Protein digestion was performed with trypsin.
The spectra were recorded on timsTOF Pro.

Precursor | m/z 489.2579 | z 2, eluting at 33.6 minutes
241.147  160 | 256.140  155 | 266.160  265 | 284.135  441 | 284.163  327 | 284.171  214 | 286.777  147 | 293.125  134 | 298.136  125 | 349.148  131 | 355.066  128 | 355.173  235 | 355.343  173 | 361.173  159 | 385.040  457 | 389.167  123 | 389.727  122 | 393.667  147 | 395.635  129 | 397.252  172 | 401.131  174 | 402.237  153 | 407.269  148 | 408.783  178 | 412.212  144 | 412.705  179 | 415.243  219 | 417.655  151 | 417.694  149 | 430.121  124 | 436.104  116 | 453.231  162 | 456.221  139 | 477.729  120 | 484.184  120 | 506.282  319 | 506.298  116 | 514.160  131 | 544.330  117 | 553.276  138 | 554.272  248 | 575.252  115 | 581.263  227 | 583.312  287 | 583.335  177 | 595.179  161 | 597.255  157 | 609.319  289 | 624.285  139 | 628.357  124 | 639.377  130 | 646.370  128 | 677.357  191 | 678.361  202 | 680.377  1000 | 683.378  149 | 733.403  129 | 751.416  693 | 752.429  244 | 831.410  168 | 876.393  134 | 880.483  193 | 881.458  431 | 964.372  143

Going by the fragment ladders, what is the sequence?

For the precursor at m/z 489.2579 in charge state 2+, the neutral mass is 976.501 Da.

y series, C-terminal residue first, counted from water plus a proton (19.018):
y2 284.171: +265.153 = a gap that could be H + K
y3 397.252: +113.081 = L/I
y4 583.335: +186.083 = W
y5 680.377: +97.042 = P
y6 751.416: +71.039 = A
End of the y ladder to MH+: 226.09 = a gap that could be E + P

b series, reading in from the N-terminus, initial value a proton (1.007):
b? 298.136: +297.129 = a gap of unknown composition
b? 581.263: +283.127 = a gap that could be P + W
b? 831.410: +250.147 = a gap that could be H + L/I
MH+ minus water minus the last b ion: 128.09 = K

The complement of y 284.171 lies 137.07 from b 831.410: H

These steps get as far as (226.09 Da)APWLHK, leaving the gaps open. I and L are not distinguished.

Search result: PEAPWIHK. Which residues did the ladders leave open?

226.09 = PE (calculated 226.095)
The whole peptide comes to 976.513 Da, against 976.501 measured.

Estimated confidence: almost certain
Marked peaks:
266.160,y_2-H2O
284.171,y_2
298.136,b_3
355.173,int. APW
397.252,y_3
553.276,a_5
581.263,b_5
583.335,y_4
680.377,y_5
751.416,y_6
831.410,b_7
880.483,y_7